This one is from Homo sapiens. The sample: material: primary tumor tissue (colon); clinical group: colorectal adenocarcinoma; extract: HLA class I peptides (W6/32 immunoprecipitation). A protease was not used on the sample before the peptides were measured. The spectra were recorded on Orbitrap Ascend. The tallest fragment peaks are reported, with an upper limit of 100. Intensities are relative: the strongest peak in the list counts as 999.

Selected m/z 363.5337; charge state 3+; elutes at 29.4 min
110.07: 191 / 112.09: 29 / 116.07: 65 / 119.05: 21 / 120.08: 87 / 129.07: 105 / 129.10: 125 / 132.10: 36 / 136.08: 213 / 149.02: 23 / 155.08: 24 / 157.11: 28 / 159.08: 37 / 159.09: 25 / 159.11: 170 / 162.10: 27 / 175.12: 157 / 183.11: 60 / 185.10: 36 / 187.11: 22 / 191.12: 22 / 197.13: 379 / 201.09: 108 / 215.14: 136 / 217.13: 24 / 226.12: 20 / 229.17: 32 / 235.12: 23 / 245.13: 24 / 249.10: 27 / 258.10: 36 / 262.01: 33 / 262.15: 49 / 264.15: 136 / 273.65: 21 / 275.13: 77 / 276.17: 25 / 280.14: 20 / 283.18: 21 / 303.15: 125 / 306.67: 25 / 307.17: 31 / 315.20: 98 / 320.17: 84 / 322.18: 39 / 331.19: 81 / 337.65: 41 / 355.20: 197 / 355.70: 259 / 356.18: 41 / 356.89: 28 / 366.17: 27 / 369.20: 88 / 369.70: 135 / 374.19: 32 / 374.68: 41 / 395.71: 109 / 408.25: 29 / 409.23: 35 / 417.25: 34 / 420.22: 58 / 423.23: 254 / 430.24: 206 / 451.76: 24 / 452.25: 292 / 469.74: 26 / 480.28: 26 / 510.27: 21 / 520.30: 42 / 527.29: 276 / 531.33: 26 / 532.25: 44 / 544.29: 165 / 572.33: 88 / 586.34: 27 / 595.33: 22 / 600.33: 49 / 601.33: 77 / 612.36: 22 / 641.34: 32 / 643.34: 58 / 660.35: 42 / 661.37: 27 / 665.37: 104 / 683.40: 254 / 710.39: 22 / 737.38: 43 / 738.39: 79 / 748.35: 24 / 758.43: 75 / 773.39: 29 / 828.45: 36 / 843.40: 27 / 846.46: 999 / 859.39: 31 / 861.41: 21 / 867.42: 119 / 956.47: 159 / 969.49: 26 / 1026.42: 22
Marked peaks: {"112.09": "imm. R-NH3", "136.08": "imm. Y", "157.11": "y1-H2O+", "175.12": "y1+", "215.14": "a2+", "245.13": "y2-NH3+", "262.15": "y2+", "264.15": "y5++", "369.70": "b6-H2O++", "430.24": "y4+", "480.28": "y8++", "510.27": "y5-NH3+", "527.29": "y5+", "544.29": "b4-H2O+", "641.34": "b5-H2O+", "683.40": "y6+", "738.39": "b6-H2O+", "828.45": "y7-H2O+", "846.46": "y7+"}
Best candidate: EIYRPPASR, confident, 99%
Error: +1.7 ppm; Cleavages seen: 7 of 8; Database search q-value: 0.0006; Protein: Zinc finger CCCH domain-containing protein 14 (ZC3H14, Q6PJT7); Protein's organism: Homo sapiens; Order not shown by the fragments: P6-A7